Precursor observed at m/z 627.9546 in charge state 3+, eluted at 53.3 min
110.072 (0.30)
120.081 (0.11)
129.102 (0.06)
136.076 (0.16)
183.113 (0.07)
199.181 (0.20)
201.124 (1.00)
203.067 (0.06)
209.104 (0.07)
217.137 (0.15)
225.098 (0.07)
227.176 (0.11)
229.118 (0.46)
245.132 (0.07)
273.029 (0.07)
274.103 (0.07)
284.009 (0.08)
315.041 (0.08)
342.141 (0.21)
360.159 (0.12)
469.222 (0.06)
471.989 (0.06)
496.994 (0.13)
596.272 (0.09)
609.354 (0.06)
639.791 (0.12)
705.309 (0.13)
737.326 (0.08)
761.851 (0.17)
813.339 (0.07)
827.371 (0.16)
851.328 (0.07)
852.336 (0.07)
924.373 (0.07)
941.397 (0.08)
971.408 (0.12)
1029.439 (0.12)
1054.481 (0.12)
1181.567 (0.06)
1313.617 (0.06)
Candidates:
- DLMLMSHLQDN(+0.98)IQHAD (0.55)
- DLMLMSHLQDNIQ(+0.98)HAD (0.40)
The peaks do not settle the modification site.
Explained peaks (top candidate):
- 201.12: a2
- 229.12: b2
- 110.07: imm H
- 342.14: y3
- 761.85: y13²⁺
- 827.37: y14²⁺
- 217.14: int. LM-CO
- 705.31: y12²⁺
- 639.79: y11²⁺
- 360.16: b3
- 1054.48: y9
- 596.27: y10²⁺
- 941.40: y8
- 245.13: int. LM
- 225.10: int. SH
- 813.34: y7
- 924.37: y8-NH3
- 209.10: int. HA
- 469.22: int. LMSH

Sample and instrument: The sample material stems from Homo sapiens. The spectra were recorded with HCD fragmentation.